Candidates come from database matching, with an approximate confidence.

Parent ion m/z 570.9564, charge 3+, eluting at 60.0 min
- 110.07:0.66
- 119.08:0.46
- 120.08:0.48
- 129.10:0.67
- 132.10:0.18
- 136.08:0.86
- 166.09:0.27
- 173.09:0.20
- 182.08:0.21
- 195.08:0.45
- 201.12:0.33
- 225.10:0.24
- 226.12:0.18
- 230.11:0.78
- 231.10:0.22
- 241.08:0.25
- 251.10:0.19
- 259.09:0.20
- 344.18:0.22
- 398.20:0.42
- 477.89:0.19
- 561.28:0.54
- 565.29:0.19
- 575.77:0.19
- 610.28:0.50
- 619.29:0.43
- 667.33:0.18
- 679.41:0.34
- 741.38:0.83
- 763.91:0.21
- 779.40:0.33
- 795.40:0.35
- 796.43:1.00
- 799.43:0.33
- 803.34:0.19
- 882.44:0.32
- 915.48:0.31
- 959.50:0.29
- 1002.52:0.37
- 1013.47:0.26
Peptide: TQTAEDKEEPLHSII
Confidence: low
Lower-ranked matches: nothing close
Fragment assignments:
- y1, 132.10
- y6, 679.41
- y13^2, 741.38
- b2, 230.11
- Imm-H, 110.07

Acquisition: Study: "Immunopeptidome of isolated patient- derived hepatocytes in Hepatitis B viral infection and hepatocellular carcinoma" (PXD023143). organism=Homo sapiens. No protease digestion was performed before the peptides were measured. Mass spectrometer Orbitrap Fusion Lumos, fragmentation HCD.